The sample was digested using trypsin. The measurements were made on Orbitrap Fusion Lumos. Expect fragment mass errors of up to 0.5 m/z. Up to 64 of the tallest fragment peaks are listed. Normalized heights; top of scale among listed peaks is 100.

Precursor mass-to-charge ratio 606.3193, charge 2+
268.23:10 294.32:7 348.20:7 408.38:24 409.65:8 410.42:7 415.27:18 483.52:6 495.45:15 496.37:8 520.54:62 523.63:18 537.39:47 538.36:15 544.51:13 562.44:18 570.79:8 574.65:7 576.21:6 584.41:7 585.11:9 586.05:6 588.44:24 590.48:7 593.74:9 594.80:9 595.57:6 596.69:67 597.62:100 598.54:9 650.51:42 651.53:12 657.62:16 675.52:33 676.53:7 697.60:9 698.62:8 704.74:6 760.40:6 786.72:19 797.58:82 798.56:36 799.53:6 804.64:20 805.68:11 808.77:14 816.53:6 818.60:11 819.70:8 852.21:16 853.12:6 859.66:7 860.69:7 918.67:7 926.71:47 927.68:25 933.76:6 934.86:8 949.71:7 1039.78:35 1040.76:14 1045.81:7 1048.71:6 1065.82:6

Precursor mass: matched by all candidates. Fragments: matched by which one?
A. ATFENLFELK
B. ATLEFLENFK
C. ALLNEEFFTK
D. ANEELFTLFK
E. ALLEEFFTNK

Candidate B, ATLEFLENFK. Looking at matched b and y ions, we get 5 for A, 15 for B, 2 for C, 6 for D and 2 for E.

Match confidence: 99%
Ion assignments: b3-H2O at 268.23, y2 at 294.32, y3 at 408.38, b4 at 415.27, y8^2 at 520.54, y4 at 537.39, y4 M+1 at 538.36, b5-H2O at 544.51, b5 at 562.44, p-H2O^2 at 597.62, y5 at 650.51, y5 M+1 at 651.53, b6 at 675.52, b6 M+1 at 676.53, y6 at 797.58, y6 M+1 at 798.56, b7 at 804.64, b7 M+1 at 805.68, b8 at 918.67, y7 at 926.71, y7 M+1 at 927.68, y8 at 1039.78, y8 M+1 at 1040.76, b9-NH3 at 1048.71